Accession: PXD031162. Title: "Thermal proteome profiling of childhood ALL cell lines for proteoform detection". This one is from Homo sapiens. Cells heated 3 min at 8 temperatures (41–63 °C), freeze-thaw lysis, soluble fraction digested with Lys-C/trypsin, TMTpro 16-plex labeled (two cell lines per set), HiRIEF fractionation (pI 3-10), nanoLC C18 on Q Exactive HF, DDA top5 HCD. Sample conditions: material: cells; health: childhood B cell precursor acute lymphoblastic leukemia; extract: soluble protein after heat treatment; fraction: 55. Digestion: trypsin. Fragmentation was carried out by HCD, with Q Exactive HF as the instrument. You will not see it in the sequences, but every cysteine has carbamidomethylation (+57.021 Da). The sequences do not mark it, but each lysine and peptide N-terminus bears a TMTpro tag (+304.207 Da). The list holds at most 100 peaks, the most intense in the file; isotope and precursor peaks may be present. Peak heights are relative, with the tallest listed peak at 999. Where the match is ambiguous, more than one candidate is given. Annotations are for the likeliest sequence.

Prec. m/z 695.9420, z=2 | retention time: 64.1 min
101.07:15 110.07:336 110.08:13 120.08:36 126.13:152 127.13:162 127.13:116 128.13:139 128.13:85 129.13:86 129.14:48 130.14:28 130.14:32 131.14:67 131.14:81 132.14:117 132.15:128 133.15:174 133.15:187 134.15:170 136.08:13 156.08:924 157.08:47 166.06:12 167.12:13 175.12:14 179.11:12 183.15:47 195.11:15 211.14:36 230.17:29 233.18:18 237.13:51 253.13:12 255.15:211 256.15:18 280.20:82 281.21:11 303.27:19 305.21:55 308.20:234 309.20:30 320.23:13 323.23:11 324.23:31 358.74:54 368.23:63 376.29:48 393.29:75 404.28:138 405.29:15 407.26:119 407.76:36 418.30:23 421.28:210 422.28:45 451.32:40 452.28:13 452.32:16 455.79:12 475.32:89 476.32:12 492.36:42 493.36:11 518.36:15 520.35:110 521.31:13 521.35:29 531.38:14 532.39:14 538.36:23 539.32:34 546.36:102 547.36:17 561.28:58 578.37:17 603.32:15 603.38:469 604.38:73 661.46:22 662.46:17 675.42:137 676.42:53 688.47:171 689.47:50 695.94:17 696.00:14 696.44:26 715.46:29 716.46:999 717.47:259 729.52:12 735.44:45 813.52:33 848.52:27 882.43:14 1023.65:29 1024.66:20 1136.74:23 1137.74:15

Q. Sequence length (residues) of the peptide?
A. Number of residues: 11.

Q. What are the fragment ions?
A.
y1 +H: 156.08
y2 +V: 255.15
y3 +L: 368.23
y5 +PI: 578.37
y6 +P: 675.42
b1 +V: 404.28
b2 +A: 475.32
b3 +A: 546.36
b4 +G: 603.38
b5 +L: 716.46
b6 +P: 813.52
b8 +PI: 1023.65
b9 +L: 1136.74
y2-H2O: 237.13
a1: 376.29
a3: 518.36
a5: 688.47
prec 2+: 695.94
PP-CO internal: 167.12
LP-CO internal: 183.15
PP internal: 195.11
LP internal: 211.14
LPP internal: 308.20
PIL internal: 324.23
LPPI internal: 421.28
PPILV internal: 520.35
Imm-H: 110.07
whole tag: 305.21
reporter ion: 126.13
reporter ion: 127.13
reporter ion: 127.13
reporter ion: 128.13
reporter ion: 128.13
reporter ion: 129.13
reporter ion: 129.14
reporter ion: 130.14
reporter ion: 130.14
reporter ion: 131.14
reporter ion: 131.14
reporter ion: 132.14
reporter ion: 132.15
reporter ion: 133.15
reporter ion: 133.15
reporter ion: 134.15
y1 isotope: 157.08
y2 isotope: 256.15
LPP internal isotope: 309.20
b1 isotope: 405.29
LPPI internal isotope: 422.28
b2 isotope: 476.32
PPILV internal isotope: 521.35
b3 isotope: 547.36
b4 isotope: 604.38
y6 isotope: 676.42
a5 isotope: 689.47
prec 2+ isotope: 696.44
b5 isotope: 717.47
b8 isotope: 1024.66
b9 isotope: 1137.74

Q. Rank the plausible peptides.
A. VAAGLPPILVH
Probability: 99%

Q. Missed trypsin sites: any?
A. No missed sites.